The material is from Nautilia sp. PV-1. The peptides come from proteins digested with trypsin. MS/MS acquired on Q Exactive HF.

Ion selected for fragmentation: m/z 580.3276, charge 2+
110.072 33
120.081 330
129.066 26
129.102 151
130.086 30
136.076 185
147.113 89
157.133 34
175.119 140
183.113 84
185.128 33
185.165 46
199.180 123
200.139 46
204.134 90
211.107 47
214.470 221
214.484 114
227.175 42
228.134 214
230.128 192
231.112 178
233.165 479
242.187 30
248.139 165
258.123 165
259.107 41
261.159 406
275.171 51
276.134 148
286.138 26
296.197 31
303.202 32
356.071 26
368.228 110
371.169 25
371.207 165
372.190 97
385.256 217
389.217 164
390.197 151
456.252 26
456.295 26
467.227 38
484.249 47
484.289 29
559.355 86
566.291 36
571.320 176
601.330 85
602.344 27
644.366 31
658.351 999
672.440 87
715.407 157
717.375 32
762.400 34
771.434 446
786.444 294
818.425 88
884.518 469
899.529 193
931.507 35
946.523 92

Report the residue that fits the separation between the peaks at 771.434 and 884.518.
With a residue mass of 113.084, leucine or isoleucine (L/I) matches the gap of 113.084.

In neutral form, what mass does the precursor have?
That works out to 1158.641 Da: (m/z − 1.00728) × 2.

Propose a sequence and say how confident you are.
QFLIGSEPLR 0.99

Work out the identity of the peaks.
[(120.081, "immonium F"), (175.119, "y1"), (199.180, "internal LI-CO"), (227.175, "internal LI"), (248.139, "a2"), (258.123, "b2-H2O"), (259.107, "b2-NH3"), (276.134, "b2"), (368.228, "y3-NH3"), (371.207, "b3-H2O"), (372.190, "b3-NH3"), (385.256, "y3"), (389.217, "b3"), (484.289, "b4-H2O"), (571.320, "prec-H2O^2"), (601.330, "y5"), (658.351, "y6"), (771.434, "y7"), (884.518, "y8")]
Likely also present: LFIAANNLVGK (2+), giving y1 147.113, y2 204.134, b2 261.159, y3 303.202, y7 715.407, y8 786.444, y9 899.529